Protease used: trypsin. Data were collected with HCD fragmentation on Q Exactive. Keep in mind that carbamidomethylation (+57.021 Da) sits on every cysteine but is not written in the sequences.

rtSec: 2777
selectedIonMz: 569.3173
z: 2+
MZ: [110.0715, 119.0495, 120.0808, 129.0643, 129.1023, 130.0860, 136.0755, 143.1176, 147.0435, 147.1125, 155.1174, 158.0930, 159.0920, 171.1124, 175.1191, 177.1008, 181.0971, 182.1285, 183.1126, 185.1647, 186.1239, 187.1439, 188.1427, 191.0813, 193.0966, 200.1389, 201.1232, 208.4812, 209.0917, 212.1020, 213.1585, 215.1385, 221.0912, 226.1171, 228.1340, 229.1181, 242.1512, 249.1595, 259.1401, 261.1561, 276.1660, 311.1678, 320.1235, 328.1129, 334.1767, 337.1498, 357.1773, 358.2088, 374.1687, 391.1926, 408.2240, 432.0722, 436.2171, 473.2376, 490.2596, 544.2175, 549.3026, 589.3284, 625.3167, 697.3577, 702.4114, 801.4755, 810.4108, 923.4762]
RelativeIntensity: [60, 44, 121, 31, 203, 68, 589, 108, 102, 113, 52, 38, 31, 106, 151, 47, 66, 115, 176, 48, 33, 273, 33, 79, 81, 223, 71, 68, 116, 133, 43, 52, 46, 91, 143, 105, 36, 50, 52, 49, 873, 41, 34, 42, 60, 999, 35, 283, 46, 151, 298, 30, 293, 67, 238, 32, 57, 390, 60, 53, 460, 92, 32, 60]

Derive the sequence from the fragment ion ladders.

Precursor m/z = 569.3173, charge = 2+, neutral mass = 1136.620 Da.

Beginning at water plus a proton (19.018), read the y ions from the C-terminus:
y1 175.1191: +156.1013 = R
y2 276.1660: +101.0469 = T
y3 391.1926: +115.0266 = D
y4 490.2596: +99.0670 = V
y5 589.3284: +99.0688 = V
y6 702.4114: +113.0830 = L/I
y7 801.4755: +99.0641 = V
What is left from the last y ion to MH+: 336.15 = an open gap

b series, N-terminal end first, starting from the mass of a proton (1.007):
b2 209.0917: +208.0844 = possibly A + H
b3 337.1498: +128.0581 = Q
b4 436.2171: +99.0673 = V
b5 549.3026: +113.0855 = L/I

From these steps alone: <gap 208.0844>QVLVVDTR. L is written for L/I.

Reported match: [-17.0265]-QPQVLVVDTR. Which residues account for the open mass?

208.0844 = [-17.0265]-QP (calculated 208.085)
The peptide's calculated mass is 1136.619 Da.

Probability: 0.99
Identified fragments:
158.0930 y1-NH3
175.1191 y1
181.0971 a2
185.1647 internal VL-CO
191.0813 b2-H2O
200.1389 internal QV-CO
209.0917 b2
213.1585 internal VL
226.1171 internal PQ
228.1340 internal QV
259.1401 y2-NH3
276.1660 y2
320.1235 b3-NH3
337.1498 b3
374.1687 y3-NH3
391.1926 y3
408.2240 a4
436.2171 b4
473.2376 y4-NH3
490.2596 y4
549.3026 b5
589.3284 y5
702.4114 y6
801.4755 y7